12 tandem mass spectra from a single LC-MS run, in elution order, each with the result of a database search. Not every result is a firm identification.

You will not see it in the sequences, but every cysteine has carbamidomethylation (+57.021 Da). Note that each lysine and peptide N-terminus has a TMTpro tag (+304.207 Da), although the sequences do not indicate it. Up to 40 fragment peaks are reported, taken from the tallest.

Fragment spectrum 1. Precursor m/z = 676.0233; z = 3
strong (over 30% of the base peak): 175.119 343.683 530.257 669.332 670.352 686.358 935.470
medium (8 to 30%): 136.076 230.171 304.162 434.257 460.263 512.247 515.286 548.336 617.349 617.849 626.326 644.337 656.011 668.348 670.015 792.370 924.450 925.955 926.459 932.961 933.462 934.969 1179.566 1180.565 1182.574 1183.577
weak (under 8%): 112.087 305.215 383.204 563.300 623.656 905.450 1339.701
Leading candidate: EENDKDPERER picked at isotope +1 (99%)
Formula: C71[13C]14H139N21[15N]4O31; Calculated mass: 2024.0420 Da; Bond coverage: 7 of 10
Identified fragments: 175.119 (y1), 304.162 (y2), 460.263 (y3), 686.358 (y5), 343.683 (y5^2+), 617.349 (y7^2+), 434.257 (b1), 563.300 (b2), 792.370 (b4), 1339.701 (b6), 670.352 (b6^2+), 668.348 (y5-H2O), 669.332 (y5-NH3), 670.015 (p-NH3^3+), 383.204 (int. PER), 512.247 (int. PERE), 548.336 (int. DK), 112.087 (R-NH3 immonium), 305.215 (tag ion), 617.849 (y7^2+ isotope)

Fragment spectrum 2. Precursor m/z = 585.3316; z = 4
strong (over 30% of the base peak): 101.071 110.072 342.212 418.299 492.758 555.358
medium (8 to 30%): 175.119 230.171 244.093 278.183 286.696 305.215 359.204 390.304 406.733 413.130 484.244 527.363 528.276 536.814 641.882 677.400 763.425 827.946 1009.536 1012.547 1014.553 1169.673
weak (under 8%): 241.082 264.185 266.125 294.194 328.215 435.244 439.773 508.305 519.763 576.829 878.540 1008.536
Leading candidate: IHQEGDALPGHSKPSR picked at isotope +1 (99%)
Formula: C89[13C]14H167N27[15N]4O30; Calculated mass: 2336.2846 Da; Bond coverage: 13 of 15
Identified fragments: 175.119 (y1), 359.204 (y3), 878.540 (y5), 439.773 (y5^2+), 508.305 (y6^2+), 536.814 (y7^2+), 1169.673 (y8), 641.882 (y9^2+), 677.400 (y10^2+), 763.425 (y12^2+), 827.946 (y13^2+), 418.299 (b1), 555.358 (b2), 278.183 (b2^2+), 342.212 (b3^2+), 406.733 (b4^2+), 435.244 (b5^2+), 492.758 (b6^2+), 528.276 (b7^2+), 576.829 (y8-NH3^2+), 484.244 (b6-NH3^2+), 519.763 (b7-NH3^2+), 390.304 (a1), 527.363 (a2), 244.093 (int. GDA), 266.125 (int. HQ), 101.071 (Q immonium), 110.072 (H immonium), 305.215 (tag ion)

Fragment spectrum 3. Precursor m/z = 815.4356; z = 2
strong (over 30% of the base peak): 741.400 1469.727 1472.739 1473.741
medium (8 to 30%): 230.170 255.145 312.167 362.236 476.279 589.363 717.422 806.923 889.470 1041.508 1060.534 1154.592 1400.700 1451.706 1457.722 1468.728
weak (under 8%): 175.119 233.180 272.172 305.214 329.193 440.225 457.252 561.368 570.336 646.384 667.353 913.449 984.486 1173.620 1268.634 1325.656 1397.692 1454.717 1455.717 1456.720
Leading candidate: GNLGAGN(deam)GNLQGPR (99%)
Formula: C61[13C]7H113N21[15N]2O23; Calculated mass: 1628.8555 Da; Bond coverage: 11 of 13
Identified fragments: 175.119 (y1), 272.172 (y2), 329.193 (y3), 457.252 (y4), 570.336 (y5), 741.400 (y7), 913.449 (y9), 984.486 (y10), 1041.508 (y11), 1154.592 (y12), 1268.634 (y13), 362.236 (b1), 476.279 (b2), 589.363 (b3), 646.384 (b4), 717.422 (b5), 889.470 (b7), 1060.534 (b9), 1173.620 (b10), 255.145 (y2-NH3), 312.167 (y3-NH3), 440.225 (y4-NH3), 667.353 (y6-NH3), 561.368 (a3), 806.923 (p-NH3^2+), 305.214 (tag ion)

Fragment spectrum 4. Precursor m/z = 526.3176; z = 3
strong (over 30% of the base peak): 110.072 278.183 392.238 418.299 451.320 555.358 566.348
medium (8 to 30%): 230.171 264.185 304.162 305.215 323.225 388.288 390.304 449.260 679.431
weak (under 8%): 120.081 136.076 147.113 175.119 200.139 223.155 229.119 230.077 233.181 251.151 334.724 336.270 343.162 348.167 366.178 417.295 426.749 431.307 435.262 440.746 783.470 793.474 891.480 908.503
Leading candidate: IHLDNLDK picked at isotope +1 (99%)
Formula: C58[13C]14H120N14[15N]4O20; Calculated mass: 1574.9277 Da; Bond coverage: 7 of 7
Identified fragments: 451.320 (y1), 566.348 (y2), 679.431 (y3), 793.474 (y4), 908.503 (y5), 418.299 (b1), 555.358 (b2), 278.183 (b2^2+), 334.724 (b3^2+), 783.470 (b4), 392.238 (b4^2+), 449.260 (b5^2+), 891.480 (y5-NH3), 440.746 (b5-NH3^2+), 390.304 (a1), 223.155 (int. HL-CO), 229.119 (int. LD), 230.077 (int. DN), 251.151 (int. HL), 343.162 (int. LDN), 366.178 (int. HLD), 110.072 (H immonium), 305.215 (tag ion)

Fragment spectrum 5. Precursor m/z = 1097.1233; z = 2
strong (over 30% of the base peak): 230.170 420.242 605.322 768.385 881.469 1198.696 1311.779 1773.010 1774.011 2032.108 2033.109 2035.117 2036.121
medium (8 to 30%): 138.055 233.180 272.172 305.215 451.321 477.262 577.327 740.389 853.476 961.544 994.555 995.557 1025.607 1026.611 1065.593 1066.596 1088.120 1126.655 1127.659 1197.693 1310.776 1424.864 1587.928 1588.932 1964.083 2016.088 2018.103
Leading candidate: DGQYILATGTYKPR picked at isotope +2 (99%)
Formula: C87[13C]14H161N21[15N]4O28; Calculated mass: 2190.2294 Da; Bond coverage: 9 of 13
Identified fragments: 272.172 (y2), 1025.607 (y6), 1126.655 (y7), 1197.693 (y8), 1310.776 (y9), 420.242 (b1), 477.262 (b2), 605.322 (b3), 768.385 (b4), 881.469 (b5), 994.555 (b6), 1065.593 (b7), 577.327 (a3), 740.389 (a4), 853.476 (a5), 305.215 (tag ion), 995.557 (b6 isotope), 1026.611 (y6 isotope), 1066.596 (b7 isotope), 1127.659 (y7 isotope), 1198.696 (y8 isotope), 1311.779 (y9 isotope)

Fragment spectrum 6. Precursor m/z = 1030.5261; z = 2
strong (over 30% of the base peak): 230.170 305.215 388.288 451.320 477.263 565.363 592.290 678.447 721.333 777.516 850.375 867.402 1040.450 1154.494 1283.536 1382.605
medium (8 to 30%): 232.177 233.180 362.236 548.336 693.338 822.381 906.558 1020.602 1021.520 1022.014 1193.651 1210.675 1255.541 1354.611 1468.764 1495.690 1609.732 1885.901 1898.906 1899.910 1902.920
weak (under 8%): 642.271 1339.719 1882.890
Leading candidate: GDDEEW(kyn)NEVLNK (90%)
Formula: C76[13C]14H140N18[15N]4O32; Calculated mass: 2059.0355 Da; Bond coverage: 11 of 11
Identified fragments: 451.320 (y1), 565.363 (y2), 678.447 (y3), 777.516 (y4), 906.558 (y5), 1020.602 (y6), 1210.675 (y7), 1339.719 (y8), 1468.764 (y9), 362.236 (b1), 477.263 (b2), 592.290 (b3), 721.333 (b4), 850.375 (b5), 1040.450 (b6), 1154.494 (b7), 1283.536 (b8), 1382.605 (b9), 1495.690 (b10), 1609.732 (b11), 548.336 (y2-NH3), 1193.651 (y7-NH3), 693.338 (a4), 822.381 (a5), 1255.541 (a8), 1354.611 (a9), 1021.520 (p-H2O^2+), 1022.014 (p-NH3^2+), 305.215 (tag ion)

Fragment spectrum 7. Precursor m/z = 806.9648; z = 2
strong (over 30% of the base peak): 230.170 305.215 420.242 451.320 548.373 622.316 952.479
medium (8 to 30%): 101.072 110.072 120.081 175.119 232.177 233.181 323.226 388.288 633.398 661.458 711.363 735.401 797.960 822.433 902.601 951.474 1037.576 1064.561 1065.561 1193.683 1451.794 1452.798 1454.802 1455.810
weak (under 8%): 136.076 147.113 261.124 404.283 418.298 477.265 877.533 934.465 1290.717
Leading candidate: DPNLW(diox)TVK (20%); alternatively M(ox)SVAQDIPK (15%)
More than one peptide fits the precursor and some of the fragments.
Identified fragments under the best match: 451.320 (y1), 1193.683 (y7), 420.242 (b1), 797.960 (p-H2O^2+), 305.215 (tag ion)

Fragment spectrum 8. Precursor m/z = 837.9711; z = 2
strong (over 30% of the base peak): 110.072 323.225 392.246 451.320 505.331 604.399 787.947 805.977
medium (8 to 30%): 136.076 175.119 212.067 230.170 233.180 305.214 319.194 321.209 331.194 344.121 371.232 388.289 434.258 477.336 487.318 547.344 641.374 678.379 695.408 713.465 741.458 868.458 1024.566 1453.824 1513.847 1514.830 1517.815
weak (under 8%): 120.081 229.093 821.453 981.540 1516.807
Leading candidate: ELMW(kyn)LNEK (40%)
Identified fragments: 451.320 (y1), 434.258 (b1), 547.344 (b2), 678.379 (b3), 868.458 (b4), 981.540 (b5), 305.214 (tag ion)

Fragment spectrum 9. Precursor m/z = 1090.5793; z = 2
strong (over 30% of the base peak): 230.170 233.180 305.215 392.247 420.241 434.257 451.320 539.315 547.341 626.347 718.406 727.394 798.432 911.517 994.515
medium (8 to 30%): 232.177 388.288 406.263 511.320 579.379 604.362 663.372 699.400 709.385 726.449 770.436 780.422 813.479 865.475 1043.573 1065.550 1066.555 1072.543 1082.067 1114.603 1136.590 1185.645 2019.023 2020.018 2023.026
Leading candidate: ELGNFEAATESFQK picked at isotope +1 (99%)
Formula: C85[13C]14H153N19[15N]4O31; Calculated mass: 2178.1454 Da; Bond coverage: 12 of 13
Identified fragments: 451.320 (y1), 579.379 (y2), 726.449 (y3), 813.479 (y4), 1043.573 (y6), 1114.603 (y7), 1185.645 (y8), 434.257 (b1), 547.341 (b2), 604.362 (b3), 718.406 (b4), 865.475 (b5), 994.515 (b6), 1065.550 (b7), 1136.590 (b8), 406.263 (a1), 305.215 (tag ion), 1066.555 (b7 isotope)

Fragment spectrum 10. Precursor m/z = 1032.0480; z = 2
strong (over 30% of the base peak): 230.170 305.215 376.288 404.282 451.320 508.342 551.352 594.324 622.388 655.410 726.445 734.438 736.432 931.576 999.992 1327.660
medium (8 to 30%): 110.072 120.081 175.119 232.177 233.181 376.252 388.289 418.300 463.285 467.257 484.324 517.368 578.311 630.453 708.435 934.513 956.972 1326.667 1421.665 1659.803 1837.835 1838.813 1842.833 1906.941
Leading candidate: VFANPEDCVAFGK picked at isotope +1 (50%)
Identified fragments: 451.320 (y1), 508.342 (y2), 655.410 (y3), 726.445 (y4), 1326.667 (y9), 404.282 (b1), 551.352 (b2), 622.388 (b3), 736.432 (b4), 708.435 (y4-H2O), 376.288 (a1), 120.081 (F immonium), 305.215 (tag ion), 1327.660 (y9 isotope)

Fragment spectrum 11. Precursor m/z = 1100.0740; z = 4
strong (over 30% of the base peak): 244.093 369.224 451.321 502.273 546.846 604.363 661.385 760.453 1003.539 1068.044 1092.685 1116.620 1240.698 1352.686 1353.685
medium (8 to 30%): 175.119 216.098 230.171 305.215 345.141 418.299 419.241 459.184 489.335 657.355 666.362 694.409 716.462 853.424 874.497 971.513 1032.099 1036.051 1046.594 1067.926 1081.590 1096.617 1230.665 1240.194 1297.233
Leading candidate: IADGVNEINTENM(ox)VSSIEPEKQDS(ph)PPPKPPR (90%)
Formula: C168[13C]21H310N43[15N]6O65PS; Calculated mass: 4396.2443 Da; Bond coverage: 12 of 30
Identified fragments: 175.119 (y1), 369.224 (y3), 1092.685 (y7), 546.846 (y7^2+), 418.299 (b1), 489.335 (b2), 604.363 (b3), 661.385 (b4), 760.453 (b5), 874.497 (b6), 1003.539 (b7), 1116.620 (b8), 1230.665 (b9), 1032.099 (y13-H3PO4^2+), 1096.617 (y14-H3PO4^2+), 1240.194 (y17-H3PO4^2+), 216.098 (int. NT), 244.093 (int. NE), 345.141 (int. NTE), 459.184 (int. NTEN), 305.215 (tag ion), 1240.698 (y17-H3PO4^2+ isotope)

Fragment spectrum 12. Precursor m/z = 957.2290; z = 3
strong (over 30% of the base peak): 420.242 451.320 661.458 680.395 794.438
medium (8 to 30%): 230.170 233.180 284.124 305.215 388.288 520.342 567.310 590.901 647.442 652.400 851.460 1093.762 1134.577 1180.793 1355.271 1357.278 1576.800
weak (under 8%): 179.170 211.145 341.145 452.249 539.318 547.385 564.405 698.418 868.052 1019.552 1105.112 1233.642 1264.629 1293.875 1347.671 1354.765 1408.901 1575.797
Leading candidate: DFLNGPADVNLDISKPLK picked at isotope +1 (99%)
Formula: C112[13C]21H217N25[15N]6O37; Calculated mass: 2867.6578 Da; Bond coverage: 15 of 17
Identified fragments: 451.320 (y1), 564.405 (y2), 661.458 (y3), 1093.762 (y4), 547.385 (y4^2+), 1180.793 (y5), 590.901 (y5^2+), 1293.875 (y6), 647.442 (y6^2+), 1408.901 (y7), 868.052 (y10^2+), 420.242 (b1), 567.310 (b2), 680.395 (b3), 794.438 (b4), 851.460 (b5), 1019.552 (b7), 1134.577 (b8), 1233.642 (b9), 1575.797 (b12), 539.318 (a2), 652.400 (a3), 211.145 (int. PL), 284.124 (int. PAD), 341.145 (int. GPAD), 520.342 (int. SK), 305.215 (tag ion), 1576.800 (b12 isotope)

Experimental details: Conditions of this sample: organism: Homo sapiens; influenza A virus; strain: A549; material: cells; fraction: F14. For digestion, trypsin was used. The fragmentation method was HCD.